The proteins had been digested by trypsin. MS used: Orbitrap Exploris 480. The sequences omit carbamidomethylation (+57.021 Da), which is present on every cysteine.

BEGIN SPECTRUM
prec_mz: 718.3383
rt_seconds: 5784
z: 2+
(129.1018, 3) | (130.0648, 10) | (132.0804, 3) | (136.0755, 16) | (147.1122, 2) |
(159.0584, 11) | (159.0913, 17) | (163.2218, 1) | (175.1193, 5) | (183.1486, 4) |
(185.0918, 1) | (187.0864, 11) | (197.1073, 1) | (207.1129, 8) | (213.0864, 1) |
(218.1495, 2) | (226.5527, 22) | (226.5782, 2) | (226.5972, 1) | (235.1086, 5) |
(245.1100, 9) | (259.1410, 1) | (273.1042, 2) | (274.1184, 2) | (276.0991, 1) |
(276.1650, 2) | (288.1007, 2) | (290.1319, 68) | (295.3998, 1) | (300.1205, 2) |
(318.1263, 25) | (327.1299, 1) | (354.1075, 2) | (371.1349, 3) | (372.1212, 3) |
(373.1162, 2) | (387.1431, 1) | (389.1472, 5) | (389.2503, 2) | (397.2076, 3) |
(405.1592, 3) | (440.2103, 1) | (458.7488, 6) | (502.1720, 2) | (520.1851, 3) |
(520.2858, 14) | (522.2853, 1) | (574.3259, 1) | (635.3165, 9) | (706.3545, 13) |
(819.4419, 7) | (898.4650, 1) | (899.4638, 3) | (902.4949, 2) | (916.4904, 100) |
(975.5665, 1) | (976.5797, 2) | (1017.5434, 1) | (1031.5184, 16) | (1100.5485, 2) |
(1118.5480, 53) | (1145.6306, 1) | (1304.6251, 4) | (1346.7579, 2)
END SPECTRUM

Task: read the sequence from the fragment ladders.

The precursor has m/z 718.3383 and charge 2+, which gives a neutral mass of 1434.662 Da.

The y ladder begins at 19.018 (water plus a proton) and is read from the C-terminus:
y1 175.1193: +156.1015 = R
y2 276.1650: +101.0457 = T
y3 389.2503: +113.0853 = L/I
y4 520.2858: +131.0355 = M
y5 635.3165: +115.0307 = D
y6 706.3545: +71.0380 = A
y7 819.4419: +113.0874 = L/I
y8 916.4904: +97.0485 = P
y9 1031.5184: +115.0280 = D
y10 1118.5480: +87.0296 = S
y11 1304.6251: +186.0771 = W
MH+ - last y ion: 131.04 = M

b series, read from the N-terminus, starting from a proton (1.007):
b2 318.1263: +317.1190 = possibly M + W
b3 405.1592: +87.0329 = S
b4 520.1851: +115.0259 = D

Matched peptide: MWSDPIADMLTR. Calculated mass: 1434.664 Da. Caveat: nothing in these steps tells L from I.

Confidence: near certain, 99%
Peak assignments:
* 916.49 = y8+
* 290.13 = a2+
* 1118.55 = y10+
* 318.13 = b2+
* 159.09 = immonium W
* 1031.52 = y9+
* 520.29 = y4+
* 706.35 = y6+
* 635.32 = y5+
* 819.44 = y7+
* 458.75 = y8++
* 175.12 = y1+
* 389.15 = WSD internal
* 1304.63 = y11+
* 405.16 = b3+
* 397.21 = DPIA internal
* 899.46 = y8-NH3+
* 371.13 = WSD-H2O internal
* 520.19 = b4+
* 502.17 = b4-H2O+
* 274.12 = WS internal
* 276.17 = y2+
* 1100.55 = y10-H2O+
* 389.25 = y3+
* 300.12 = SDP internal
* 259.14 = y2-NH3+
* 213.09 = DP internal
* 185.09 = DP-CO internal